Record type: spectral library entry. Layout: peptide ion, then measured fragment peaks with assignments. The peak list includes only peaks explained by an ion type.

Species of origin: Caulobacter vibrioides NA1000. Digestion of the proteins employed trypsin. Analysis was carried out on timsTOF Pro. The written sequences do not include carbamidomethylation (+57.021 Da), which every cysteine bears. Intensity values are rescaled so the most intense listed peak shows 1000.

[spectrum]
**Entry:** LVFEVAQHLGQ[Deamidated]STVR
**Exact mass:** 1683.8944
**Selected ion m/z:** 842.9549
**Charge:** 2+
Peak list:
300.155 | 148 [internal EVA]; 376.187 | 589 [internal VFE]; 450.248 | 130 [internal AQHL]; 462.269 | 406 [y(4)]; 505.253 | 118 [y(9)-NH3(2+)]; 591.310 | 106 [y(5)];
598.823 | 256 [y(11)(2+)]; 631.316 | 126 [y(6)-NH3]; 648.328 | 769 [y(6)]; 659.374 | 212 [b(6)]; 728.373 | 133 [y(13)-NH3(2+)]; 743.395 | 111 [y(7)-H2O];
761.423 | 761 [y(7)]; 769.418 | 143 [b(7)-H2O]; 777.420 | 111 [y(14)-H2O(2+)]; 834.450 | 520 [precursor-NH3(2+)]; 896.506 | 199 [a(8)]; 898.476 | 805 [y(8)];
924.501 | 340 [b(8)]; 1026.543 | 214 [y(9)]; 1037.584 | 106 [b(9)]; 1097.580 | 675 [y(10)]; 1196.645 | 301 [y(11)]; 1472.752 | 1000 [y(13)];
1571.824 | 483 [y(14)]
Confidence: almost certain

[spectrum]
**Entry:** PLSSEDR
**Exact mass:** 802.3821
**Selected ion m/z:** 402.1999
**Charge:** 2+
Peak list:
273.117 | 25 [y(2)-NH3]; 417.197 | 22 [internal LSSE]; 419.143 | 23 [internal SSED]; 419.190 | 12 [y(3)]; 489.191 | 16 [y(4)-NH3]; 506.221 | 80 [y(4)];
575.244 | 111 [y(5)-H2O]; 576.222 | 125 [y(5)-NH3]; 593.254 | 1000 [y(5)]; 688.325 | 132 [y(6)-H2O]; 706.338 | 564 [y(6)]
Confidence: almost certain

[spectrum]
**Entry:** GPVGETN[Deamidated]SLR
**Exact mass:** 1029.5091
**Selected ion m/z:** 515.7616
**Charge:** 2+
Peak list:
375.235 | 523 [y(3)]; 422.201 | 86 [b(5)-H2O]; 487.251 | 132 [y(9)(2+)]; 490.259 | 168 [y(4)]; 591.307 | 475 [y(5)]; 702.344 | 91 [y(6)-H2O];
759.370 | 60 [y(7)-H2O]; 777.372 | 1000 [y(7)]; 876.432 | 282 [y(8)]
Confidence: almost certain

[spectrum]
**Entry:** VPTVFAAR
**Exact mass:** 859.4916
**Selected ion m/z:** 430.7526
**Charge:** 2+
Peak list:
246.153 | 48 [y(2)]; 280.164 | 32 [b(3)-H2O]; 298.177 | 74 [b(3)]; 300.169 | 14 [y(3)-NH3]; 447.233 | 90 [y(4)-NH3]; 464.262 | 634 [y(4)];
516.284 | 20 [internal PTVFA]; 546.304 | 32 [y(5)-NH3]; 563.330 | 747 [y(5)]; 646.367 | 28 [y(6)-H2O]; 664.379 | 1000 [y(6)]; 744.406 | 23 [y(7)-NH3];
761.429 | 475 [y(7)]
Confidence: almost certain